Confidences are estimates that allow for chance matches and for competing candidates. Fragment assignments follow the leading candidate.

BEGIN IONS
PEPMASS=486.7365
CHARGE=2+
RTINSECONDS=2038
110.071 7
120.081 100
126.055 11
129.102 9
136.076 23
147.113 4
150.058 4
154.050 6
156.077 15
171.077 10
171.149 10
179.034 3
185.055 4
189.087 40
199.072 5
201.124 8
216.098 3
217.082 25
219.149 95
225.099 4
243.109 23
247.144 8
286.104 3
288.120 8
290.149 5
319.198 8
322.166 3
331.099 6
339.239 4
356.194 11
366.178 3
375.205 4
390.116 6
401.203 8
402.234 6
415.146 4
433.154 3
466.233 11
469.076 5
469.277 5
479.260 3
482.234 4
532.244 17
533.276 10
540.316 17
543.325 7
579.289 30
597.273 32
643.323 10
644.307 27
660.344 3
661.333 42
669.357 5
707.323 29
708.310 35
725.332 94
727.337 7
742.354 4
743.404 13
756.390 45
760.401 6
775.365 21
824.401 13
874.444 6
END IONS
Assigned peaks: y1 +H at 156.08 | y2 +S at 243.11 | y3 +I at 356.19 | y4 +L at 469.28 | y5 +A at 540.32 | y6 +E at 669.36 | y7 +S at 756.39 | b2 +SE at 217.08 | b4 +SE at 433.15 | y2-H2O at 225.10 | b2-H2O at 199.07 | b3-H2O at 286.10 | b4-H2O at 415.15 | a2 at 189.09 | internal SEA at 288.12 | internal SEAL at 401.20 | imm. H at 110.07
Shortlist: {"SESEALISH": "very high, 99%"}
PTMs: none
Molecular formula: C40H65N11O17
Protein's organism: Homo sapiens
Observed mass: 971.458 Da
Residues whose order the peaks leave open: S1-E2

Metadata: The sample under study is from Homo sapiens. The sample: material: primary tumor tissue (large intestine); clinical group: colorectal adenocarcinoma; extract: HLA class I peptides (W6/32 immunoprecipitation). Proteolytic digestion was not part of the sample preparation. The data come from Orbitrap Ascend.